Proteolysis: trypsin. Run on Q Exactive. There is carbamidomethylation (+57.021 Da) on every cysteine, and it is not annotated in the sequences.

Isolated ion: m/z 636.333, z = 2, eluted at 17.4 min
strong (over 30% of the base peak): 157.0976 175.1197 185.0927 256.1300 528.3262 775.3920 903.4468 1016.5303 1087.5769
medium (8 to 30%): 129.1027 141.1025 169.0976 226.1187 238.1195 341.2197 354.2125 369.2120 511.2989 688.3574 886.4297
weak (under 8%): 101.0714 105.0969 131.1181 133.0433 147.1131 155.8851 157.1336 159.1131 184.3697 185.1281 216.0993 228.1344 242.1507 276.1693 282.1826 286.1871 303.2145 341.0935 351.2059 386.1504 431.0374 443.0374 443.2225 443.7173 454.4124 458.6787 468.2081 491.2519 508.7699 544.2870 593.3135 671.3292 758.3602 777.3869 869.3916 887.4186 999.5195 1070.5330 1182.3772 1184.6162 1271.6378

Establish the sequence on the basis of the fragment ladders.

The 2+ precursor at m/z 636.333 corresponds to a neutral mass of 1270.651 Da.

Reading from the C-terminal end, the y series starts at water plus a proton (19.018):
y1 175.1197: +156.1019 = R
y2 303.2145: +128.0948 = K
y4 528.3262: +225.1117 = maybe P + Q; order not shown
y5 688.3574: +160.0312 = C(+57.02)
y6 775.3920: +87.0346 = S
y7 903.4468: +128.0548 = Q
y8 1016.5303: +113.0835 = L/I
y9 1087.5769: +71.0466 = A
y10 1184.6162: +97.0393 = P
The gap from the last y ion to the whole peptide (MH+) is 87.04, which corresponds to S

b ions read from the N-terminal end; the starting point is a proton (1.007):
b2 185.0927: +184.0854 = maybe P + S; order not shown
b3 256.1300: +71.0373 = A
b4 369.2120: +113.0820 = L/I

These steps get as far as SPALQSC[225.1117]KR, leaving the gaps open. I and L are not distinguished.

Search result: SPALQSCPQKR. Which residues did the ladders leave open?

225.1117 = PQ (calculated 225.111)
Total: 1270.645 Da calculated, 1270.651 Da from the precursor.

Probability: 99%
Peak annotations: y1 (175.1197); y2 (303.2145); y4 (528.3262); y5 (688.3574); y6 (775.3920); y7 (903.4468); y8 (1016.5303); y8++ (508.7699); y9 (1087.5769); y9++ (544.2870); y10 (1184.6162); b2 (185.0927); b3 (256.1300); b4 (369.2120); y2-NH3 (286.1871); y4-NH3 (511.2989); y5-NH3 (671.3292); y6-NH3 (758.3602); y7-NH3 (886.4297); y7-H2O++ (443.2225); y7-NH3++ (443.7173); y9-NH3 (1070.5330); b3-H2O (238.1195); b4-H2O (351.2059); a2 (157.0976); a3 (228.1344); a4 (341.2197); int. PA-CO (141.1025); int. AL-CO (157.1336); int. PA (169.0976); int. AL (185.1281); int. QS (216.0993); int. PQ (226.1187); int. LQ (242.1507); int. PAL (282.1826); int. PQK (354.2125); int. CPQ (386.1504); Q immonium (101.0714); C(cam) immonium (133.0433)